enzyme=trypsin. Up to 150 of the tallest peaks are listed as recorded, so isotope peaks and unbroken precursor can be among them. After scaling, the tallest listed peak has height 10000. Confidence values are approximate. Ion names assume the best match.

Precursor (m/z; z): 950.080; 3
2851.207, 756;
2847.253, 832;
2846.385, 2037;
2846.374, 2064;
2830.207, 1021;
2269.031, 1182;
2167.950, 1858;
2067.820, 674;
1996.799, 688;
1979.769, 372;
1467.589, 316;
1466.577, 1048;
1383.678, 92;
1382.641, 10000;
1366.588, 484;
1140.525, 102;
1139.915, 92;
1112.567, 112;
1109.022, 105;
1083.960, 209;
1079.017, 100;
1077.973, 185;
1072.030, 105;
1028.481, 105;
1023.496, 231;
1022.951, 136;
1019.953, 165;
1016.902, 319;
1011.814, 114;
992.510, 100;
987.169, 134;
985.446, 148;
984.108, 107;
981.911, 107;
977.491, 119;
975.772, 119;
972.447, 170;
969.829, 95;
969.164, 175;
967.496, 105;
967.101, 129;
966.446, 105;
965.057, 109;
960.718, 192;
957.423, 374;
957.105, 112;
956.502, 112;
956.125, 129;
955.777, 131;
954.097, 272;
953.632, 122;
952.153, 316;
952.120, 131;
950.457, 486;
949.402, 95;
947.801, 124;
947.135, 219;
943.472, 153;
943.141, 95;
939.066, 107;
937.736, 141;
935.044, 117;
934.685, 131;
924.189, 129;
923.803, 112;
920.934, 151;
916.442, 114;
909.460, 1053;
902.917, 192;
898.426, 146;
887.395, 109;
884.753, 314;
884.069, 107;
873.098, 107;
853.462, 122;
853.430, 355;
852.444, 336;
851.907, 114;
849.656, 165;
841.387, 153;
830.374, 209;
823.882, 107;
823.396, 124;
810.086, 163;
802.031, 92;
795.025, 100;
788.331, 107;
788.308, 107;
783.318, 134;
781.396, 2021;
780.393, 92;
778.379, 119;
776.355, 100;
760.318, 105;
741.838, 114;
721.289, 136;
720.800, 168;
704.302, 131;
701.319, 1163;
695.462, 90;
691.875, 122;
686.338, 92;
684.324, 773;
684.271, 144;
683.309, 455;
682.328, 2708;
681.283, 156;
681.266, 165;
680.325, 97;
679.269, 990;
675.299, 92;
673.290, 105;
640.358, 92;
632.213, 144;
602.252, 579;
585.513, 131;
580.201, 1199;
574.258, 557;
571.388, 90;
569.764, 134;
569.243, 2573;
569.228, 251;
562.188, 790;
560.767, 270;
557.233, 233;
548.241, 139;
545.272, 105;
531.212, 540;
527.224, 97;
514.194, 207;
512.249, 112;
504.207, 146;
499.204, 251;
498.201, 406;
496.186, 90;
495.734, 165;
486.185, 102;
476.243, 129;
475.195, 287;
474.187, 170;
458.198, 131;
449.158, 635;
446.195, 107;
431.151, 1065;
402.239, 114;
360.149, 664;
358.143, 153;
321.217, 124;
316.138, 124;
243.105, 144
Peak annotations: y4 (569.24), y5 +I (682.33), y6 +V (781.40), y8 +GA (909.46), y9 +N (1023.50), y9++ (512.25), y10++ +D (569.76), y12 +PF (1382.64), y20 (2269.03), b4 (449.16), b5 +M (580.20), b6 +V (679.27), b13 (1466.58), b18 (1996.80), b19 +A (2067.82), b20++ +V (1083.96), y12-NH3++ (683.31), b4-H2O (431.15), b5-H2O (562.19), b18-NH3 (1979.77), int NGA (243.11), int PFDNG (531.21), int PFDNGA (602.25), b13 13C (1467.59)
Top candidate: [Gln->pyro-Glu]-QSYSMVDDTHYGVPFDNGAVIAC[Carbamidomethyl]YR
Probability correct: 0.90
Chemical formula: C125H178N32O41S2; Calculated mass: 2847.2269 Da; Explained intensity: 50%; Observed mass: 2847.218 Da